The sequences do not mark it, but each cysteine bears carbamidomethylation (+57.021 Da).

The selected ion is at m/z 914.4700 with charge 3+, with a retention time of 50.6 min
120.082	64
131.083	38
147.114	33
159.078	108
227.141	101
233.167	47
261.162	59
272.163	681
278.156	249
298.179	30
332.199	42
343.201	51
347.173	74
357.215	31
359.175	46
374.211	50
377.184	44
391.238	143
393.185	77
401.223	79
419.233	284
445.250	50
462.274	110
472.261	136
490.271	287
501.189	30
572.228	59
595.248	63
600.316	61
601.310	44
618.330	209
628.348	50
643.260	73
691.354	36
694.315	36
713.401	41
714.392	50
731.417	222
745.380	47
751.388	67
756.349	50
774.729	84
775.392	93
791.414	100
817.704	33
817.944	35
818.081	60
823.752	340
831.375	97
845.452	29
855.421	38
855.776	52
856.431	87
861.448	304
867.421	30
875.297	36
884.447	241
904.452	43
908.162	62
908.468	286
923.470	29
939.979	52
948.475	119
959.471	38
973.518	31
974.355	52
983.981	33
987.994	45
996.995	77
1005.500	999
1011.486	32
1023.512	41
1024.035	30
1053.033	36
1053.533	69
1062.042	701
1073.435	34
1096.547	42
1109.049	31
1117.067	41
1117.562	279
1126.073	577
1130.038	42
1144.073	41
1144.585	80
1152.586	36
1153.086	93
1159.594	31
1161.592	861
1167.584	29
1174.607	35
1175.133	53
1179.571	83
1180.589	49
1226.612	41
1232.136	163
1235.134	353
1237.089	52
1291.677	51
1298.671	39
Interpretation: SALFAQLNQGEAITKGLRHVTDDQ[Deamidated]K (confidence 45%) / SALFAQLNQGEAITKGLRHVTDDQK via the M+1 peak (confidence 40%)
Deamidation and a 13C precursor both add about 1 Da.
Source protein: Adenylyl cyclase-associated protein 2 (CAP2, P40123) | Position in protein: 261-285
What each peak is, assuming the first: y1 = 147.114; b2 = 159.078; b3 = 272.163; b4 = 419.233; b5 = 490.271; b6 = 618.330; b7 = 731.417; b8 = 845.452; b9 = 973.518; b11 = 1159.594; b4-H2O = 401.223; b5-H2O = 472.261; b6-H2O = 600.316; b7-H2O = 713.401; b7-NH3 = 714.392; a2 = 131.083; a4 = 391.238; a5 = 462.274; int(ALF) = 332.199; int(FAQ) = 347.173; F immonium = 120.082

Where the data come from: Source species: Homo sapiens. The digestion used trypsin. How were the ions fragmented? By HCD.